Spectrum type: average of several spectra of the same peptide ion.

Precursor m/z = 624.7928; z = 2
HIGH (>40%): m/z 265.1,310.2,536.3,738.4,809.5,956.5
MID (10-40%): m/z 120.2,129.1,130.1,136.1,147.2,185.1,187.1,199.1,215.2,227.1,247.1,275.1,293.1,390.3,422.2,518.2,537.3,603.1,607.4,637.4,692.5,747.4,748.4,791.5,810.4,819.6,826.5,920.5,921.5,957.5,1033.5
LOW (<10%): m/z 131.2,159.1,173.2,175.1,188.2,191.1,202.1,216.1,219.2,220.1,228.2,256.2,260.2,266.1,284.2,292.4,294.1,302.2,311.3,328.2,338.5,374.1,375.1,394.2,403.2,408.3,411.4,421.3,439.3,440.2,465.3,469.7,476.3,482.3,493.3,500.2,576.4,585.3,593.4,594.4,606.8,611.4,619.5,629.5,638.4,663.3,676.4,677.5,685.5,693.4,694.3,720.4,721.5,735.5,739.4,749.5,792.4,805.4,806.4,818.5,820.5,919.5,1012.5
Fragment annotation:
mz,ion
536.3,y4
265.1,a2
809.5,y7
738.4,y6
310.2,y2
956.5,y8
136.1,Y immonium
120.2,F immonium
293.1,b2
637.4,y5
422.2,b3-H2O
537.3,y4 isotope
129.1,y1-H2O
957.5,y8 isotope
147.2,y1
275.1,b2-H2O
791.5,y7-H2O
739.4,y6 isotope
638.4,y5 isotope
421.3,y3-H2O
439.3,y3
493.3,b4-H2O
440.2,b3
720.4,y6-H2O
Suggested sequence: EYFATTPEYK
P(correct): 99%
Theoretical neutral mass: 1247.5710 Da
Explained intensity: 51%
Cleavages seen: 8 of 9

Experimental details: organism=Zea mays. MS2 fragmentation method: HCD. Fragments were measured at unit resolution, so match them within 0.5 m/z.